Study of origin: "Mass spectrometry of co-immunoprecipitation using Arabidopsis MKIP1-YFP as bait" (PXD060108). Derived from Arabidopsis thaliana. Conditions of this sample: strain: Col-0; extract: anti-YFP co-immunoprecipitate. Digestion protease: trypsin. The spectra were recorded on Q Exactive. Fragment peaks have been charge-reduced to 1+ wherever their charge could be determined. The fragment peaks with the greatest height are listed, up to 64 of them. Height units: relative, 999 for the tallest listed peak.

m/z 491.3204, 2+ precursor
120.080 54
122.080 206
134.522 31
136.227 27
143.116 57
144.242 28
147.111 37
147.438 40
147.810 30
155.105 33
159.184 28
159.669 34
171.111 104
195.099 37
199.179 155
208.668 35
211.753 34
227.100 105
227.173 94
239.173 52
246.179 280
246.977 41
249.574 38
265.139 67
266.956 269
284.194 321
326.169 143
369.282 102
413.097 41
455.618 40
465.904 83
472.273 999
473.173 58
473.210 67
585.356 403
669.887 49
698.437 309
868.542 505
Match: IGLLLPEVK, almost certain, 99%
Mods: none; Calculated monoisotopic mass: 980.6270 Da; Error: -0.8 ppm; Share of listed intensity explained: 70%; Bond coverage: 7 of 8; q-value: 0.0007; Termini: one end was not made by the enzyme
Labelled peaks: y1 (147.111) | y2 (246.179) | y4 (472.273) | y5 (585.356) | y6 (698.437) | y8 (868.542) | b2 (171.111) | b3 (284.194) | a2 (143.116) | int LL-CO (199.179) | int PE (227.100) | int LL (227.173) | int PEV (326.169)